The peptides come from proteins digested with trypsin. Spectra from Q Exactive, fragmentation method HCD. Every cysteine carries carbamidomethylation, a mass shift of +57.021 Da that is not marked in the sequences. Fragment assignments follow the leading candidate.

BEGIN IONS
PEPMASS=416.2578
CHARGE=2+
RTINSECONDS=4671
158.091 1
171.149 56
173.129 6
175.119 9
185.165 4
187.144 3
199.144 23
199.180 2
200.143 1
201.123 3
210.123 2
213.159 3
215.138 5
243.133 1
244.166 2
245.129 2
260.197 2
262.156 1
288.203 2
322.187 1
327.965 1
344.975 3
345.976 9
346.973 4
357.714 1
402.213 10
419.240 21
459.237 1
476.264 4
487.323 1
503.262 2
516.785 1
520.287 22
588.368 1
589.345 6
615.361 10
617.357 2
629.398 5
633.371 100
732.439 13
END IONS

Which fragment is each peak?
175.119 is y1+ +R, 322.187 is y2+ +F, 419.240 is y3+ +P, 520.287 is y4+ +T, 633.371 is y5+ +L, 732.439 is y6+ +V, 199.144 is b2+ +VV, 158.091 is y1-NH3+, 402.213 is y3-NH3+, 503.262 is y4-NH3+, 615.361 is y5-H2O+, 171.149 is a2+, 185.165 is internal VL-CO, 187.144 is internal LT-CO, 213.159 is internal VL, 215.138 is internal LT, 245.129 is internal PF

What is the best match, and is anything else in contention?
VVLTPFR - confident

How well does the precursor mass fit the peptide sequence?
The m/z calculates to 416.2580, so the error is -0.5 ppm.

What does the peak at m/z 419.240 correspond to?
m/z 419.240 is identified as y3+, representing the last 3 residues (PFR), charge 1+.